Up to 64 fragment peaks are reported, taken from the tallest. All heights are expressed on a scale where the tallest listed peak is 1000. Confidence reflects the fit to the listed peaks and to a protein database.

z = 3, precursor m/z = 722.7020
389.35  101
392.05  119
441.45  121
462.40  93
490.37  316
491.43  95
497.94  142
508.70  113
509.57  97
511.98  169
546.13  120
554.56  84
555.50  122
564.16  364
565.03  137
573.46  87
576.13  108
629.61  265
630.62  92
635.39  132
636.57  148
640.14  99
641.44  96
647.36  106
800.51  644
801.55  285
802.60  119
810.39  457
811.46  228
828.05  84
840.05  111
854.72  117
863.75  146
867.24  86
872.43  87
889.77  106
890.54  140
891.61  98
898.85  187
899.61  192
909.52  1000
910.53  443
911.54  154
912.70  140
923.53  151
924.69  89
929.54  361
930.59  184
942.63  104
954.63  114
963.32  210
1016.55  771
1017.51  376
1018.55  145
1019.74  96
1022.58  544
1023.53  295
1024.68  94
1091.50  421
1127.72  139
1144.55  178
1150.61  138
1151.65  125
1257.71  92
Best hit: VDREFYVLQSEFYTK(cam)GK (0.65); else VDREFYVLQSEFYTKGK(cam) (0.05)
These differ only in where the modification sits.
Annotated peaks (best match): y(3) = 389.35, y(4) = 490.37, y(4) isotope = 491.43, b(8)++ = 511.98, b(9)++ = 576.13, y(10)++ = 629.61, y(5)-H2O = 635.39, b(5) = 647.36, y(6) = 800.51, y(6) isotope = 801.55, b(6) = 810.39, b(6) isotope = 811.46, b(14)++ or y(14)-H2O++ = 889.77, y(14)++ = 898.85, b(7) = 909.52, b(7) isotope = 910.53, y(7) = 929.54, y(7) isotope = 930.59, y(8) = 1016.55, y(8) isotope = 1017.51, b(8) = 1022.58, b(8) isotope = 1023.53, y(9) = 1144.55, b(9) = 1150.61, b(9) isotope = 1151.65, y(10) = 1257.71

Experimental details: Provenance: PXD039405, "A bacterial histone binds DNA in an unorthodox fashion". Conditions of this sample: organism: Bdellovibrio bacteriovorus; material: cells; extract: sucrose gradient top fraction (soluble cytosolic proteins); method: LTQ Orbitrap Velos, CID, 120 min stepped gradient. Proteolytic enzyme: trypsin. The technique used to fragment the peptides was CID. The fragment scans are low resolution (about ±0.5 m/z).